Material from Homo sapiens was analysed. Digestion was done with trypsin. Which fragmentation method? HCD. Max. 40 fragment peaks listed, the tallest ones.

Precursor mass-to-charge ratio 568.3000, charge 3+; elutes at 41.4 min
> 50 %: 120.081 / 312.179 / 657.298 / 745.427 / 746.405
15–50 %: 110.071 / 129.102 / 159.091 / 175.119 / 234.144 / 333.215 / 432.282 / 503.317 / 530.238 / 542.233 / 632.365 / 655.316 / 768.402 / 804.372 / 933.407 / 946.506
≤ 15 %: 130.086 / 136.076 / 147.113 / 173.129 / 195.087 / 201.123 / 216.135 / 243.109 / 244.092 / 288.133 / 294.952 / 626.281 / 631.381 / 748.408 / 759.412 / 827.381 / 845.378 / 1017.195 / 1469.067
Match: WTNQLNSLNQ[Deamidated]AVVSK
Chance of being right: 45%
Other contenders: WTNQLNSLN[Deamidated]QAVVSK (confidence 25%); WTNQLN[Deamidated]SLNQAVVSK (confidence 10%); WTNQLNSLNQAVVSK as its M+1 isotope (confidence 5%)
Observed mass: 1701.878 Da
Assigned peaks for the first candidate:
y1	147.113
y2	234.144
y3	333.215
y4	432.282
y5	503.317
y6	632.365
y7	746.405
y9	946.506
b2	288.133
b4	530.238
y1-H2O	129.102
y1-NH3	130.086
y2-H2O	216.135
b5-NH3	626.281
b7-NH3	827.381
W immonium	159.091